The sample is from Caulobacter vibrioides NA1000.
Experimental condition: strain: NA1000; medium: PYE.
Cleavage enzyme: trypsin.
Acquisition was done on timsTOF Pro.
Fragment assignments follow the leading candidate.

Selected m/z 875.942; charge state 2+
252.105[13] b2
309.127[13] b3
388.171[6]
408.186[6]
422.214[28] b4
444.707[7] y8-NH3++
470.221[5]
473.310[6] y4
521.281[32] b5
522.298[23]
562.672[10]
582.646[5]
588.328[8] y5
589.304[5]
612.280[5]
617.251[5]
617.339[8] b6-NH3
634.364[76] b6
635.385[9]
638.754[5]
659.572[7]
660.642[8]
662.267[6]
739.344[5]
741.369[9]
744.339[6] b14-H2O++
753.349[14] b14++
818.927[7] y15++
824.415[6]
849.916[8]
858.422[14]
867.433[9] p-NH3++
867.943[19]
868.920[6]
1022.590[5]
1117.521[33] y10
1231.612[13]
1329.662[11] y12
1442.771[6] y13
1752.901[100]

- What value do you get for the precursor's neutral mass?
  Mass (neutral) 1749.869 Da, computed as (m/z − 1.00728) × 2.

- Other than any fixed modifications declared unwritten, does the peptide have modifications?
  Modifications to report: none.

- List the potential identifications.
  - NHGIVLPDADMDQVVK (99%)

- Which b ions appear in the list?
  b2, b3, b4, b5, b6 and b14.

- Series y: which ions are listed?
  y4, y5, y10, y12, y13 and y15.

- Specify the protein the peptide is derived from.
  methylmalonate-semialdehyde dehydrogenase (CoA acylating) (CCNA_02357, A0A0H3CA89), residues 252 to 267.

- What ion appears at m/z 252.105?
  m/z 252.105 represents b2, namely the first 2 residues (NH), charge 1+.